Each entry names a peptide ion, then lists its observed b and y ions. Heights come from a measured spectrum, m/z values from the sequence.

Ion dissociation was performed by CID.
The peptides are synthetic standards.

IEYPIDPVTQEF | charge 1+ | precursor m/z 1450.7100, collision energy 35
(423.187 1%) [y3] / (524.235 4%) [y4] / (616.334 1%) [b5] / (623.304 4%) [y5] / (720.356 83%) [y6] /
(731.361 6%) [b6] / (835.383 26%) [y7] / (927.482 32%) [b8] / (1028.530 20%) [b9] / (1045.520 83%) [y9] /
(1156.589 35%) [b10] / (1208.583 100%) [y10] / (1285.631 54%) [b11]

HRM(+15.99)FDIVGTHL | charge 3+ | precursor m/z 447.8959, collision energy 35
(132.102 4%) [y1] / (221.105 3%) [b3++] / (263.653 4%) [y5++] / (269.161 8%) [y2] / (294.167 5%) [b2] /
(320.195 22%) [y6++] / (352.153 100%) [b5++] / (370.208 12%) [y3] / (408.695 41%) [b6++] / (427.230 57%) [y4] /
(441.203 32%) [b3] / (458.229 14%) [b7++] / (486.740 7%) [b8++] / (524.760 5%) [y9++] / (526.298 32%) [y5] /
(537.263 18%) [b9++] / (588.271 3%) [b4] / (602.811 3%) [y10++] / (605.793 27%) [b10++] / (639.382 22%) [y6] /
(703.298 4%) [b5] / (754.409 1%) [y7] / (816.382 5%) [b6]

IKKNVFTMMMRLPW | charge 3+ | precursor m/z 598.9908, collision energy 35
(205.097 12%) [y1] / (242.186 3%) [b2] / (292.200 2%) [b5++] / (302.150 26%) [y2] / (351.691 9%) [y5++] /
(365.734 6%) [b6++] / (415.234 6%) [y3] / (416.258 12%) [b7++] / (417.212 8%) [y6++] / (481.778 24%) [b8++] /
(482.732 10%) [y7++] / (484.324 9%) [b4] / (533.256 9%) [y8++] / (547.298 24%) [b9++] / (571.335 27%) [y4] /
(583.393 6%) [b5] / (612.819 2%) [b10++] / (656.324 2%) [y10++] / (690.869 23%) [b11++] / (702.376 41%) [y5] /
(713.346 3%) [y11++] / (730.461 12%) [b6] / (747.411 100%) [b12++] / (777.393 22%) [y12++] / (795.938 32%) [b13++] /
(831.509 5%) [b7] / (833.416 34%) [y6] / (841.441 6%) [y13++] / (962.549 3%) [b8] / (964.457 12%) [y7] /
(1065.504 5%) [y8]

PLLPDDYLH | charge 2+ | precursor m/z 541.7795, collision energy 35
(156.077 2%) [y1] / (211.144 30%) [b2] / (269.161 1%) [y2] / (324.228 26%) [b3] / (380.169 2%) [y6++] /
(421.281 1%) [b4] / (432.224 7%) [y3] / (436.711 10%) [y7++] / (493.253 2%) [y8++] / (547.251 2%) [y4] /
(651.335 5%) [b6] / (662.278 3%) [y5] / (759.331 100%) [y6] / (814.398 2%) [b7] / (872.415 36%) [y7] /
(927.482 8%) [b8] / (985.499 3%) [y8]

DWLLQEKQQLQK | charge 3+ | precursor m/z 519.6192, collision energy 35
(275.171 1%) [y2] / (302.114 16%) [b2] / (388.255 1%) [y3] / (415.198 5%) [b3] / (451.259 2%) [y7++] /
(571.830 32%) [y9++] / (628.372 100%) [y10++] / (656.340 2%) [b5] / (705.872 2%) [b11++]

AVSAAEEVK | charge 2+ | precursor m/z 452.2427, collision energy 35
(147.113 1%) [y1] / (171.113 20%) [b2] / (246.181 2%) [y2] / (252.637 3%) [y4++] / (258.145 4%) [b3] /
(329.182 3%) [b4] / (367.190 10%) [y7++] / (375.224 2%) [y3] / (400.219 4%) [b5] / (416.724 2%) [y8++] /
(504.266 7%) [y4] / (529.262 1%) [b6] / (575.304 16%) [y5] / (646.341 10%) [y6] / (658.304 2%) [b7] /
(733.373 100%) [y7] / (757.373 4%) [b8]

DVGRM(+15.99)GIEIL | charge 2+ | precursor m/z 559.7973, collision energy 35
(215.103 3%) [b2] / (245.186 10%) [y2] / (373.187 1%) [b7++] / (374.229 6%) [y3] / (424.239 1%) [y7++] /
(428.225 11%) [b4] / (437.708 17%) [b8++] / (452.750 9%) [y8++] / (487.313 1%) [y4] / (494.250 100%) [b9++] /
(502.284 3%) [y9++] / (544.334 3%) [y5] / (575.261 1%) [b5] / (632.282 1%) [b6] / (691.370 3%) [y6] /
(745.366 17%) [b7] / (874.409 29%) [b8] / (904.492 8%) [y8] / (987.493 6%) [b9]

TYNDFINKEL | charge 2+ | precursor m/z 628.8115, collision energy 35
(261.145 4%) [y2] / (265.118 15%) [b2] / (379.161 2%) [b3] / (389.239 10%) [y3] / (494.188 10%) [b4] /
(496.756 4%) [y8++] / (498.743 5%) [b8++] / (503.282 30%) [y4] / (563.264 100%) [b9++] / (578.288 6%) [y9++] /
(616.366 15%) [y5] / (641.257 4%) [b5] / (754.341 13%) [b6] / (763.435 11%) [y6] / (868.384 7%) [b7] /
(878.462 12%) [y7] / (992.505 37%) [y8] / (996.479 16%) [b8] / (1125.521 23%) [b9]

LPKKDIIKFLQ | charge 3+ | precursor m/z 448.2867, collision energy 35
(147.076 6%) [y1] / (211.144 8%) [b2] / (234.171 1%) [b4++] / (291.684 18%) [b5++] / (324.708 3%) [y5++] /
(339.239 3%) [b3] / (348.226 17%) [b6++] / (381.250 11%) [y6++] / (404.768 22%) [b7++] / (407.229 4%) [y3] /
(438.763 29%) [y7++] / (467.334 4%) [b4] / (468.816 7%) [b8++] / (502.811 3%) [y8++] / (535.324 17%) [y4] /
(542.350 21%) [b9++] / (566.858 26%) [y9++] / (582.361 10%) [b5] / (598.892 100%) [b10++] / (615.384 79%) [y10++] /
(648.408 15%) [y5] / (695.445 7%) [b6] / (761.492 8%) [y6] / (808.529 2%) [b7] / (876.519 1%) [y7] /
(936.624 1%) [b8] / (1004.614 2%) [y8] / (1083.693 1%) [b9]

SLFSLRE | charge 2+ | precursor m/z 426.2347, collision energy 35
(148.060 2%) [y1] / (201.123 33%) [b2] / (304.162 4%) [y2] / (326.177 14%) [y5++] / (348.192 12%) [b3] /
(352.708 2%) [b6++] / (417.246 21%) [y3] / (435.224 1%) [b4] / (504.278 22%) [y4] / (651.346 100%) [y5] /
(704.409 7%) [b6]

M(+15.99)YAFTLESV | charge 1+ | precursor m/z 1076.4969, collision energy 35
(311.106 4%) [b2] / (382.143 18%) [b3] / (447.245 3%) [y4] / (529.212 16%) [b4] / (548.293 12%) [y5] /
(630.259 21%) [b5] / (695.361 19%) [y6] / (743.343 52%) [b6] / (766.398 13%) [y7] / (872.386 100%) [b7] /
(959.418 75%) [b8]

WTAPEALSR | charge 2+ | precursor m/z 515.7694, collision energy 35
(175.119 1%) [y1] / (262.151 12%) [y2] / (288.134 33%) [b2] / (336.687 12%) [y6++] / (359.171 9%) [b3] /
(372.206 20%) [y7++] / (375.235 5%) [y3] / (446.272 5%) [y4] / (575.315 2%) [y5] / (672.367 86%) [y6] /
(743.405 100%) [y7] / (769.388 3%) [b7] / (844.452 9%) [y8]

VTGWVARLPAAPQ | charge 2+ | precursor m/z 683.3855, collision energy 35
(244.129 39%) [y2] / (315.166 6%) [y3] / (444.224 6%) [b4] / (483.256 42%) [y5] / (543.293 6%) [b5] /
(554.817 2%) [y10++] / (561.825 6%) [b11++] / (583.327 2%) [y11++] / (596.340 16%) [y6] / (610.351 11%) [b12++] /
(614.330 4%) [b6] / (752.441 8%) [y7] / (770.431 16%) [b7] / (823.478 18%) [y8] / (883.515 59%) [b8] /
(922.547 17%) [y9] / (980.568 2%) [b9] / (1051.605 12%) [b10] / (1122.642 100%) [b11] / (1165.648 2%) [y11]

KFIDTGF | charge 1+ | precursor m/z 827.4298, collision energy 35
(276.171 5%) [b2] / (324.155 9%) [y3] / (389.255 30%) [b3] / (439.182 6%) [y4] / (504.282 100%) [b4] /
(552.266 19%) [y5] / (605.329 62%) [b5] / (662.351 49%) [b6] / (699.335 22%) [y6]